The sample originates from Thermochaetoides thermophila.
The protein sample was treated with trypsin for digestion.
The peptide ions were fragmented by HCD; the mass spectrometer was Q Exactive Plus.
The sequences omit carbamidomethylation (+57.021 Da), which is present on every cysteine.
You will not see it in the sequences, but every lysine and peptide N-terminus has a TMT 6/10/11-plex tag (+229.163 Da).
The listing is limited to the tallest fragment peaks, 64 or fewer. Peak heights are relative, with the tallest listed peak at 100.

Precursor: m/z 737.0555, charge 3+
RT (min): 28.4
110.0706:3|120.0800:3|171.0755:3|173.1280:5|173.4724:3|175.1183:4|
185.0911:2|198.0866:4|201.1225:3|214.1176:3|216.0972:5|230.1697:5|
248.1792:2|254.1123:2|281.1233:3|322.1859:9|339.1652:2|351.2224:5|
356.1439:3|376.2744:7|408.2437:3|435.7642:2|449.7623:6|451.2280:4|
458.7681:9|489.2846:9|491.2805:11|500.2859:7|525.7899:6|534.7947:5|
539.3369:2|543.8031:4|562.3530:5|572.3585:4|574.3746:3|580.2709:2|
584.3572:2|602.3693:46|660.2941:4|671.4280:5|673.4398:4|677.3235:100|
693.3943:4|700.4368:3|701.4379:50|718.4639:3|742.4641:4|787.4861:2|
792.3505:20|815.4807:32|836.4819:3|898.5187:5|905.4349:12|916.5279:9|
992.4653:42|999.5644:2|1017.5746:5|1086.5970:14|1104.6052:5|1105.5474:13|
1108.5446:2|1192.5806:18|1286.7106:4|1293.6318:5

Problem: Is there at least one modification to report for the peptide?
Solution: The answer is no.

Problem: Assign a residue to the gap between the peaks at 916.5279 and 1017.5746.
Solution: Delta = 101.0467; match: threonine (T) (residue mass 101.0477).

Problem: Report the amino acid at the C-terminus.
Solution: Arginine (R).

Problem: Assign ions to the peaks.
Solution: y5 at 677.3235, b5 at 701.4379, b4 at 602.3693, y8 at 992.4653, b6 at 815.4807, y6 at 792.3505, y10 at 1192.5806, b9-H2O at 1086.5970, y9 at 1105.5474, y7 at 905.4349, b3 at 489.2846, y2 at 322.1859, b7 at 916.5279, b7-H2O at 898.5187, internal-NT at 216.0972, y11 at 1293.6318, internal-SL-CO at 173.1280, b9 at 1104.6052, b8 at 1017.5746, cleaved tag at 230.1697, internal-NT-H2O at 198.0866, y1 at 175.1183, y5-NH3 at 660.2941, b11-H2O at 1286.7106, a5 at 673.4398, y3 at 451.2280, a4 at 574.3746, internal-PEE at 356.1439, immonium F at 120.0800, internal-SL at 201.1225, internal-VN at 214.1176, b4-H2O at 584.3572, y5 2+ at 339.1652, b8-H2O at 999.5644, a6 at 787.4861, y4 at 580.2709

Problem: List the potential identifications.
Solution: TGTLVNTTSLSIDPEEFR
Confidence: 0.99

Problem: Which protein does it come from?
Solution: Putative chaperone binding protein (CTHT_0043630, G0S8W2, Chaetomium thermophilum), residues 189 to 206.

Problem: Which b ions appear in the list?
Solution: b3, b4, b5, b6, b7, b8 and b9.

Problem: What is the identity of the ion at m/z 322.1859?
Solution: At m/z 322.1859 the ion is y2, which denotes the last 2 residues (FR), charge 1+.

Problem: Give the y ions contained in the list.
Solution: y1, y2, y3, y4, y5, y6, y7, y8, y9, y10 and y11.